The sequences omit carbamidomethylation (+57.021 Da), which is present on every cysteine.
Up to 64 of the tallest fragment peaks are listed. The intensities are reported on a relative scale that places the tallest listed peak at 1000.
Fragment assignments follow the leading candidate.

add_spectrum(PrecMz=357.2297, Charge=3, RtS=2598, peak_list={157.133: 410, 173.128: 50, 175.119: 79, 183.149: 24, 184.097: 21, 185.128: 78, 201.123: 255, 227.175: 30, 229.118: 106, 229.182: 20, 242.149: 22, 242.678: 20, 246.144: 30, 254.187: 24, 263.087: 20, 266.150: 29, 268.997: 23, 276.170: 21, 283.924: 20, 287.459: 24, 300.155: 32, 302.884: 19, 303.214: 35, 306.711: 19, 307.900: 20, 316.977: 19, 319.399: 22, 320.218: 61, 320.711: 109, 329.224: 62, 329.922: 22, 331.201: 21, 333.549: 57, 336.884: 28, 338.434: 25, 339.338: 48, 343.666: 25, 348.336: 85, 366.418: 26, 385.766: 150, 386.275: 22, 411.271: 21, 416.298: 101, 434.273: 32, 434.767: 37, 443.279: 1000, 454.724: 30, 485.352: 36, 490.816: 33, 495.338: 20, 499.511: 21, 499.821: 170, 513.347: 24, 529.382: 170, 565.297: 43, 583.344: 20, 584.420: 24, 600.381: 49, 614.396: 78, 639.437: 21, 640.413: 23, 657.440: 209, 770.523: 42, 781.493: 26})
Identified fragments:
mz,ion
157.133,a(2)
175.119,y(1)
185.128,b(2)
201.123,internal LD-CO
227.175,internal LL
229.118,internal LD
242.149,internal LQ
300.155,b(3)
303.214,y(2)
320.711,y(5)-NH3++
329.224,y(5)++
333.549,y(8)+++
385.766,y(6)++
416.298,y(3)
434.273,y(7)-H2O++
434.767,y(7)-NH3++
443.279,y(7)++
490.816,y(8)-H2O++
499.821,y(8)++
529.382,y(4)
640.413,y(5)-NH3
657.440,y(5)
770.523,y(6)
Candidate: ALDLQLLKR
ID confidence: high
Elemental formula: C48H88N14O13
Precursor mass error: +1.6 ppm
Share of listed intensity explained: 73%
Protein match: SWI2/SNF2 Brahma-like putative (TGME49_278440, S8GAJ1)
Neutral mass: 1068.667 Da

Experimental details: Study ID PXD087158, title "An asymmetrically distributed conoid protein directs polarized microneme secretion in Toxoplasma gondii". The analysed material came from Toxoplasma gondii ME49. Proximity-labelling proteomics in Toxoplasma gondii to map protein neighbourhoods of the inner conoid. CF5-TurboID samples were compared with cytosolic TurboID controls, and N- and C-terminal ICAT TurboID fusions were compared with matching controls, with two to three biological replicates each. Biotinylated proteins enriched on streptavidin magnetic beads, separated by SDS-PAGE, in-gel reduced, alkylated and trypsin-digested; peptides analysed by LC-MS/MS on Orbitrap Astral and Orbitrap Eclipse. Recorded for this sample: extract: streptavidin enrichment of biotinylated proteins, in-gel tryptic digest. Protein digestion was performed with trypsin.